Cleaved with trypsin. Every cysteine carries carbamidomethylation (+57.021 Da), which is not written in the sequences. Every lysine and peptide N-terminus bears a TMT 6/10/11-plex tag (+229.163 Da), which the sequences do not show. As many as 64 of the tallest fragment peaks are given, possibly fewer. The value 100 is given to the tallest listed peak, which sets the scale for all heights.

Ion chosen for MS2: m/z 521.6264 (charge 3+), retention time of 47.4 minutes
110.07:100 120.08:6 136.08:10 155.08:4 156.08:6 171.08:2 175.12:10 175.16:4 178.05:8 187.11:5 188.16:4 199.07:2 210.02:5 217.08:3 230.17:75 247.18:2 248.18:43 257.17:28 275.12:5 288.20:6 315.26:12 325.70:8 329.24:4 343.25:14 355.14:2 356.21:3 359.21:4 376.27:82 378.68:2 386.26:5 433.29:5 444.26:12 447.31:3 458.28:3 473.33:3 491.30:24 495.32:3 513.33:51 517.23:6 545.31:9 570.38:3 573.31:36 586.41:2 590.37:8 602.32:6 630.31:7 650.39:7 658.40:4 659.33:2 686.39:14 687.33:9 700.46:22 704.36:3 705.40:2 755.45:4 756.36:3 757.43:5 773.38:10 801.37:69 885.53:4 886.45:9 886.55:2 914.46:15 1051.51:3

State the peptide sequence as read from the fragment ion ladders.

Taking the precursor at m/z 521.6264 with its charge of 3+, we get a neutral mass of 1561.857 Da.

The y ladder begins at 19.018 (water plus a proton) and is read from the C-terminus:
y1 376.27: +357.25 = K(+229.16)
y2 491.30: +115.03 = D
y3 590.37: +99.07 = V
y4 705.40: +115.03 = D
What remains between the final y ion and the whole peptide (MH+)? 857.46 = a stretch of undetermined residues

b series, reading in from the N-terminus, initial value a proton (1.007):
b1 329.24: +328.23 = V with the terminal +229.16
b2 444.26: +115.02 = D
b3 573.31: +129.05 = E
b4 686.39: +113.08 = L/I
b5 757.43: +71.04 = A

Given the precursor mass, the b ion at 757.43 and the y ion at 705.40 break bonds that are 101.04 apart: T

VDEIATDVDK, calculated mass 1561.860 Da, is the peptide that was matched. Caveat: nothing in these steps tells L from I.

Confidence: 99%
Fragment assignments: y1 at 376.27, y2 at 491.30, y3 at 590.37, y4 at 705.40, b1 at 329.24, b2 at 444.26, b3 at 573.31, b4 at 686.39, b5 at 757.43, a3 at 545.31, a4 at 658.40, whole tag at 230.17